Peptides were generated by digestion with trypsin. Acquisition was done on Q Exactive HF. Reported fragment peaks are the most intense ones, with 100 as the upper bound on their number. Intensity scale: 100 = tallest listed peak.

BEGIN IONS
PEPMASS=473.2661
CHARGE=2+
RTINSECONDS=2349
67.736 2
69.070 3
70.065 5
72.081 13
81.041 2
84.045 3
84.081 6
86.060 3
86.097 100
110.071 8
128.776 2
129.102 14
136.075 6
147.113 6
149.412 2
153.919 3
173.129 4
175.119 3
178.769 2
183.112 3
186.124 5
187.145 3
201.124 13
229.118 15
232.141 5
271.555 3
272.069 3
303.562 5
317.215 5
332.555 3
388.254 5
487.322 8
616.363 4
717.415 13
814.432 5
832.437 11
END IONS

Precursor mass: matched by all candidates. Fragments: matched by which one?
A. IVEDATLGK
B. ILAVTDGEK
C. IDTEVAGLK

Answer: C, IDTEVAGLK. Looking at matched b and y ions, we get 3 for A, 2 for B and 8 for C.

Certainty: 99%
Peak assignments:
imm. V: 72.081
imm. E-H2O: 84.045
imm. K-NH3: 84.081
imm. L/I: 86.097
y1-H2O: 129.102
y1: 147.113
a2: 201.124
b2: 229.118
y3: 317.215
y4: 388.254
y5: 487.322
y6: 616.363
y7: 717.415
y8-H2O: 814.432
y8: 832.437